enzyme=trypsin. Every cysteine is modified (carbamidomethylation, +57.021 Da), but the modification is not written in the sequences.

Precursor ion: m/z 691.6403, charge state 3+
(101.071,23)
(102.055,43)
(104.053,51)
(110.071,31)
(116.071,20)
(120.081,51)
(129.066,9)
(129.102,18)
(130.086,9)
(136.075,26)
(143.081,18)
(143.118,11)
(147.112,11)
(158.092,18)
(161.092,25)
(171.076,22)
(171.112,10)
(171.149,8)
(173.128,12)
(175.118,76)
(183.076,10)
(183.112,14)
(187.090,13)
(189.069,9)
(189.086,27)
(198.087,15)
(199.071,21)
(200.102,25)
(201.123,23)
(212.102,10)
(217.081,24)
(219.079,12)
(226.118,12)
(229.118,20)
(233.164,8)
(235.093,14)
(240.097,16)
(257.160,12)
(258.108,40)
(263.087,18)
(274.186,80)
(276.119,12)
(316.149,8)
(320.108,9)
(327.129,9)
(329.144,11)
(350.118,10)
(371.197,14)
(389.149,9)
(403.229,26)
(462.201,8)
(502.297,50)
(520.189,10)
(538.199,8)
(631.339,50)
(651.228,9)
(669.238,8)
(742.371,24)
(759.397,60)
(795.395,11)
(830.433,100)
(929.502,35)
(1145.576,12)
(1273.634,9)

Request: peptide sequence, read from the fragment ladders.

For the precursor at m/z 691.6403 in charge state 3+, the neutral mass is 2071.899 Da.

y series, reading in from the C-terminus, initial value water plus a proton (19.018):
y1 175.118: +156.100 = R
y2 274.186: +99.068 = V
y3 403.229: +129.043 = E
y4 502.297: +99.068 = V
y5 631.339: +129.042 = E
y6 759.397: +128.058 = Q
y7 830.433: +71.036 = A
y8 929.502: +99.069 = V
y10 1145.576: +216.074 = perhaps D + T, or E + S (order unknown)
y? 1273.634: +128.058 = perhaps Q, or A + G (order unknown)
Whole peptide (MH+) minus the last y ion: 799.27 = an unresolved gap

The b ladder begins at 1.007 (a proton) and is read from the N-terminus:
b2 189.086: +188.079 = perhaps G + M, or S + T (order unknown)
b3 276.119: +87.033 = S
b5 538.199: +262.080 = perhaps D + F, or D + M(+15.99), or M + M (order unknown)
b6 669.238: +131.039 = M

From b 669.238, y 1273.634 and the neutral mass: 131.04 = M

Result: [188.079 Da]S[262.080 Da]MM[128.058 Da][216.074 Da]VAQEVEVR, incomplete where a mass is shown.

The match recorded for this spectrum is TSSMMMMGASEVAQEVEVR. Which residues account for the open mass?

Gap 188.079 -> TS (188.080)
Gap 262.080 -> MM (262.081)
Gap 128.058 -> GA (128.059)
Gap 216.074 -> SE (216.075)
Whole peptide: calculated 2071.905 Da, measured 2071.899.

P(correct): 0.99
Peak labels:
imm(Q) 101.071
imm(E) 102.055
imm(M) 104.053
int(GA) 129.066
int(VA-CO) 143.118
y1-NH3+ 158.092
a2+ 161.092
b2-H2O+ 171.076
int(VA) 171.112
y1+ 175.118
int(MG) 189.069
b2+ 189.086
int(SE-H2O) 199.071
int(AQ) 200.102
int(EV-CO) 201.123
int(SE) 217.081
int(SM) 219.079
int(EV) 229.118
int(MM-CO) 235.093
y2-NH3+ 257.160
b3-H2O+ 258.108
int(MM) 263.087
y2+ 274.186
b3+ 276.119
int(SEV) 316.149
int(MMG) 320.108
int(AQE) 329.144
int(SMM) 350.118
y6-H2O++ 371.197
b4-H2O+ 389.149
y3+ 403.229
y4+ 502.297
b5-H2O+ 520.189
b5+ 538.199
y5+ 631.339
b6-H2O+ 651.228
b6+ 669.238
y6-NH3+ 742.371
y6+ 759.397
y7+ 830.433
y8+ 929.502
y10+ 1145.576
y12+ 1273.634